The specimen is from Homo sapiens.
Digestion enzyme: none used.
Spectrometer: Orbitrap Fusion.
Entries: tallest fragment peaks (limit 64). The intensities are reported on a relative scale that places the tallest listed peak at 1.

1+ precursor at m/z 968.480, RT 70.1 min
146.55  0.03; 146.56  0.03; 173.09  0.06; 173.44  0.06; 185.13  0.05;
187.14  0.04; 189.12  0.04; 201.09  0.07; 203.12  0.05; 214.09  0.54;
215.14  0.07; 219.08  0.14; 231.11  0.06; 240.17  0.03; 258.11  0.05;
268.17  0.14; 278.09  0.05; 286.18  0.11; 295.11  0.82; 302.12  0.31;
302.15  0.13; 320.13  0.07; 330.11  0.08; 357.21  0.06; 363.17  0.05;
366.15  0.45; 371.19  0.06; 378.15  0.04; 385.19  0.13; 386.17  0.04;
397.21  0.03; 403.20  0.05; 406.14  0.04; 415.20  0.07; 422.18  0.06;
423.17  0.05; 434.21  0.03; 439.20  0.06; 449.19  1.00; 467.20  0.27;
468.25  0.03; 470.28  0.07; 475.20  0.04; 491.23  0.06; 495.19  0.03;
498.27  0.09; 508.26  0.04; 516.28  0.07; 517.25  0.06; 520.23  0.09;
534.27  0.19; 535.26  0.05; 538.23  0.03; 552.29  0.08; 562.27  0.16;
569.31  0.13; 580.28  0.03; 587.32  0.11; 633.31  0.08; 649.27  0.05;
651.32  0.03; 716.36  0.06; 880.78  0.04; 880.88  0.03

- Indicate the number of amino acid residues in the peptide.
  A total of 9 residues.

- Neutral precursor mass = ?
  It comes to 967.473 Da, via (m/z − 1.00728) × 1.

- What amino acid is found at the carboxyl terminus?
  Leucine or isoleucine, written L/I.

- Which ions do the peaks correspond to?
    173.09 internal AT
  185.13 internal IA
  187.14 internal TI-CO
  189.12 y2
  201.09 internal AE
  215.14 internal TI
  219.08 internal M[Oxidation]A
  231.11 b2-CH4SO
  258.11 internal AEG
  268.17 internal ATI-H2O
  286.18 internal ATI
  295.11 b2
  302.12 internal M[Oxidation]AT-H2O
  302.15 b3-CH4SO
  320.13 internal M[Oxidation]AT
  357.21 internal ATIA
  366.15 b3
  371.19 y4-H2O
  403.20 b4-CH4SO
  439.20 a4
  449.19 b4-H2O
  467.20 b4
  516.28 b5-CH4SO
  552.29 a5
  562.27 b5-H2O
  580.28 b5
  587.32 b6-CH4SO
  633.31 b6-H2O
  651.32 b6
  716.36 b7-CH4SO

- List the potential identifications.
  FM[Oxidation]ATIAEGL (confidence 99%)